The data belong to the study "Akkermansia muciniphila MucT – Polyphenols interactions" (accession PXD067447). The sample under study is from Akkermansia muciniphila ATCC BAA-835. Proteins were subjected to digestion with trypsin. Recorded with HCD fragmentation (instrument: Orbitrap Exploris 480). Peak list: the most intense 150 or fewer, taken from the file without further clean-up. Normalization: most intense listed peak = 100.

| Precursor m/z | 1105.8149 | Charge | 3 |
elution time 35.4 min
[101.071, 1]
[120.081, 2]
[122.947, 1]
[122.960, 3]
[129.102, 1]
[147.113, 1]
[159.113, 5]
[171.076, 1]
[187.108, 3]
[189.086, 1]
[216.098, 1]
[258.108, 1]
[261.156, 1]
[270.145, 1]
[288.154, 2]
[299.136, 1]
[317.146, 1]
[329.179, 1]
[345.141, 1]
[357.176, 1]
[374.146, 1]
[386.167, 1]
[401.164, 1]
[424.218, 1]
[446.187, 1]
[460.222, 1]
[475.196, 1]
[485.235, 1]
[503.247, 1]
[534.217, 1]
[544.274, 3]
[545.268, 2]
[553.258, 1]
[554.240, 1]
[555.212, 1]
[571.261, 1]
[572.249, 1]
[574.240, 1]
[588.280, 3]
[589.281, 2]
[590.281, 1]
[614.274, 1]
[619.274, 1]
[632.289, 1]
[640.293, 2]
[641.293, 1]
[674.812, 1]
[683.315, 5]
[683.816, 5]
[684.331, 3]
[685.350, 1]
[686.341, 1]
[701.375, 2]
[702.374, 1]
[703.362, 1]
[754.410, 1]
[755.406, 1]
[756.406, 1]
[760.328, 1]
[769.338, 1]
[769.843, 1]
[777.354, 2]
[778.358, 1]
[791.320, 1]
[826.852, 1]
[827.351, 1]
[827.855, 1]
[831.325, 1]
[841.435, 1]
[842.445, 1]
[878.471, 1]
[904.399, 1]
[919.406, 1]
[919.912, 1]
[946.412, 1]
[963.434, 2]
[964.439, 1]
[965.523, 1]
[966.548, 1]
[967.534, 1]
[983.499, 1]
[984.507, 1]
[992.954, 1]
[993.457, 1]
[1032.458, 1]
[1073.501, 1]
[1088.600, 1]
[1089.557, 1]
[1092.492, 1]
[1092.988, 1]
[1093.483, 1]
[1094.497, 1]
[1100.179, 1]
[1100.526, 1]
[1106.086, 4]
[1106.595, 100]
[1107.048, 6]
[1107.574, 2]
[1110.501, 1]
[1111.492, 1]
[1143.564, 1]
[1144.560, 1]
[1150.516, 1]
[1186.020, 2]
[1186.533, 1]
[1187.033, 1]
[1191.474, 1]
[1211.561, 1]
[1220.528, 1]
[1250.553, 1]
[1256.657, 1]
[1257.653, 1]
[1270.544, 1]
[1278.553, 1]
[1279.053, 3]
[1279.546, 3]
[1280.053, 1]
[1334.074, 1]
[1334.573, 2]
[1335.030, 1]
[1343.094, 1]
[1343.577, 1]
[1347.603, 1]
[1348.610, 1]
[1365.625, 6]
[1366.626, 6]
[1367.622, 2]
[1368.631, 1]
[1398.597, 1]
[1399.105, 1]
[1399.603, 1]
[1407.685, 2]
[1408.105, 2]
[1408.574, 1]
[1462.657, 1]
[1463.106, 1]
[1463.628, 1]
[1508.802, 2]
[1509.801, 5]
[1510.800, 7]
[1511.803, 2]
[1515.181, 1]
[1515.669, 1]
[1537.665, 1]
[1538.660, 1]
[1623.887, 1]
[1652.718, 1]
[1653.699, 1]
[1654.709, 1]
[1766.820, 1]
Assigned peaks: 101.071 is imm(Q), 120.081 is imm(F), 129.102 is y1-H2O, 147.113 is y1, 159.113 is a2, 187.108 is b2, 258.108 is int GEA, 261.156 is y2, 270.145 is b3-H2O, 288.154 is b3, 299.136 is int TSQ-H2O, 317.146 is int TSQ, 345.141 is int SQE, 357.176 is b4-H2O, 386.167 is int QEQ, 401.164 is int IDGD, 424.218 is y3, 446.187 is int TSQE, 485.235 is b5-H2O, 503.247 is b5, 553.258 is y4, 589.281 is int PGTFW, 590.281 is int PGTFW M+1, 614.274 is b6-H2O, 632.289 is b6, 640.293 is y5, 641.293 is y5 M+1, 683.315 is y11^2, 683.816 is y11^2 M+1, 760.328 is y6-NH3, 769.338 is y13^2, 769.843 is y13^2 M+1, 777.354 is y6, 778.358 is y6 M+1, 826.852 is y14^2, 827.351 is y14^2 M+1, 827.855 is y14^2 M+2, 946.412 is b9, 963.434 is y7, 964.439 is y7 M+1, 1092.492 is y19^2, 1092.988 is y19^2 M+1, 1093.483 is y19^2 M+2, 1110.501 is y8, 1250.553 is y10-H2O, 1278.553 is y23^2, 1334.074 is y24-NH3^2, 1334.573 is y24-NH3^2 M+1, 1347.603 is y11-H2O, 1348.610 is y11-H2O M+1, 1365.625 is y11, 1366.626 is y11 M+1, 1367.622 is y11 M+2, 1368.631 is y11 M+3, 1398.597 is y25-NH3^2, 1399.105 is y25-NH3^2 M+1, 1399.603 is y25-NH3^2 M+2, 1463.628 is y12-NH3, 1537.665 is y13, 1538.660 is y13 M+1
Sequence: SVTSQEQGEADAEFAIDGDPGTFWHSEYNK
Assignment confidence: 0.99
Molecular formula: C144H203N37O54 | Theoretical neutral mass: 3314.4276 Da | Mass error: -1.4 ppm | Intensity explained: 28% | Cleavages seen: 18 of 29 | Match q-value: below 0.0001 | Observed mass: 3314.423 Da
Probably mixed in: ITNMQIPGVITEASPIPGADGK [z=2] - 329.179 is b3, 460.222 is b4, 544.274 is y6, 588.280 is b5, 754.410 is y8, 1508.802 is y16